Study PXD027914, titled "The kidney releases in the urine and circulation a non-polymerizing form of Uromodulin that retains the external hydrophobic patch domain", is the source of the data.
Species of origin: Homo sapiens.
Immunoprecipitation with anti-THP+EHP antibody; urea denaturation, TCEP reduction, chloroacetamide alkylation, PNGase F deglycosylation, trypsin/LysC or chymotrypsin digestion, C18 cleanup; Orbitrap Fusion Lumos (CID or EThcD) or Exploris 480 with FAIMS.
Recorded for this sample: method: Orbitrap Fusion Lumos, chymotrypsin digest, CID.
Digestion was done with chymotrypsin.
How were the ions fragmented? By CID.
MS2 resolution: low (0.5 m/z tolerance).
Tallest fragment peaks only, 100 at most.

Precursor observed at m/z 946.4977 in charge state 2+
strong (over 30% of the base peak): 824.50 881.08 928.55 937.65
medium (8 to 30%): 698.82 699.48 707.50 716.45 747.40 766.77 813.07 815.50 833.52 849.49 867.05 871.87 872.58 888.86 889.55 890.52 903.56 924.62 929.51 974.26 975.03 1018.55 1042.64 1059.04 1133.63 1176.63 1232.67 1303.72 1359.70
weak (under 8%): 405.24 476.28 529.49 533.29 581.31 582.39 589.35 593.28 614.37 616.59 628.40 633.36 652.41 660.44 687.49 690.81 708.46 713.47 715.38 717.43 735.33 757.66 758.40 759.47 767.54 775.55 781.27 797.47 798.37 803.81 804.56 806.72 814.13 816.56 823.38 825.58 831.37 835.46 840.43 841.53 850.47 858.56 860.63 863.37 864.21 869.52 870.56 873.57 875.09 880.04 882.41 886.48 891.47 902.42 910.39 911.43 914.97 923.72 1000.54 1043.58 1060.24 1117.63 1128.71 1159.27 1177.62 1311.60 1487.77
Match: GPIHKNQKDDVAQTDLL 99%
Precursor mass error: +0.5 ppm | Matched intensity: 39% | Cleavages seen: 13 of 16 | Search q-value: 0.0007 | Protein's organism: Homo sapiens | Measured neutral mass: 1890.981 Da
Labelled peaks:
b4 405.24
b5 533.29
y5 589.35
y6 660.44
b13^2+ 716.45
a7 747.40
b7-NH3 758.40
y7 759.47
b7 775.55
y14^2+ 813.07
b15^2+ 824.50
y15^2+ 869.52
b16^2+ 881.08
b8-NH3 886.48
b8 903.56
p-H2O^2+ 937.65
b9-H2O 1000.54
b9 1018.55
y10 1117.63
b10 1133.63
b11 1232.67
b12 1303.72
y12 1359.70
y13 1487.77